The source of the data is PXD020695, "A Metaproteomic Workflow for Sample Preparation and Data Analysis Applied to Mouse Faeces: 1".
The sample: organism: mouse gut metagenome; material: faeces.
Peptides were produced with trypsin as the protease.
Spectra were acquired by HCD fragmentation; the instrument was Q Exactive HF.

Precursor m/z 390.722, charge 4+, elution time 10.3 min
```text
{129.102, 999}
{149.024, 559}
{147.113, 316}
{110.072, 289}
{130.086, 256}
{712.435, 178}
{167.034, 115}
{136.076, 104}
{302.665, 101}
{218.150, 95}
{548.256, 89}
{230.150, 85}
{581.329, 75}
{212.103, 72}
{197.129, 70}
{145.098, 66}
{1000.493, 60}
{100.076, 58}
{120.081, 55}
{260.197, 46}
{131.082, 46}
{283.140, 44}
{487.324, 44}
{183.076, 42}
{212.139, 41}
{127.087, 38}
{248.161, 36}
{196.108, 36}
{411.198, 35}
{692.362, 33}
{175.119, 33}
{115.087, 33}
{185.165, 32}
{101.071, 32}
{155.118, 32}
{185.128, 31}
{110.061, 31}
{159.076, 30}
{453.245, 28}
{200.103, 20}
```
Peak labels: y1 (147.113), y2 (260.197), y5 (487.324), y7 (712.435), y1-H2O (129.102), y1-NH3 (130.086), a2 (145.098), internal PNA (283.140), internal PNAQ (411.198), internal PQGGL (453.245), internal PNAQH (548.256), imm. Q (101.071), imm. H (110.072)
Suggested sequence: ATKPNAQHPQGGLIK 90%
Elemental formula: C68H114N22O20
Calculated monoisotopic mass: 1558.8580 Da
Bonds covered: 4 of 14
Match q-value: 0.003
Observed mass: 1558.859 Da
Residues whose order the peaks leave open: A1-H8, P9-Q10, G11-L13